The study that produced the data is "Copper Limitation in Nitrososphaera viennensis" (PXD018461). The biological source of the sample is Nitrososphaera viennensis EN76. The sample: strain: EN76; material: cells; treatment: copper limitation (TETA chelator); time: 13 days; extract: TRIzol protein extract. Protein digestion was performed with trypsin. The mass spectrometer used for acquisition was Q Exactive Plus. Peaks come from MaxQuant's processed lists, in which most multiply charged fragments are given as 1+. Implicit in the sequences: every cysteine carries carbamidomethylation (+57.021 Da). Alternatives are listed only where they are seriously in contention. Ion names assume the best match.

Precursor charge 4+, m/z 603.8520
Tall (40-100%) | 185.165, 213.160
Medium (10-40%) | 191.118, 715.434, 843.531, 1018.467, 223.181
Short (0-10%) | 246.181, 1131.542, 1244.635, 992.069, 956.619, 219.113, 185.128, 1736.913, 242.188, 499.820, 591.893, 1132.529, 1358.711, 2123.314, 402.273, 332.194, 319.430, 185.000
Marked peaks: 246.181 [y2 +VK] | 402.273 [y4 +GV] | 715.434 [y7 +ELA] | 843.531 [y8 +K] | 956.619 [y9 +L] | 591.893 [y11^2 +LI] | 213.160 [b2 +VI] | 185.165 [a2] | 185.128 [int. IA] | 191.118 [int. AF-28] | 219.113 [int. AF] | 242.188 [int. LK] | 332.194 [int. IAF]
Hits:
  VIAFLDGDRAGDLILKELAGVVK (strong)
Mods: none | Formula: C110H186N28O32 | Precursor error: +0.0 ppm | Matched intensity: 76% | Cleavages seen: 7 of 22 | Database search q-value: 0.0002 | Precursor neutral mass: 2411.379 Da | Residues whose order the peaks leave open: V1-I2, A3-D12, E17-A19, G20-V21, V22-K23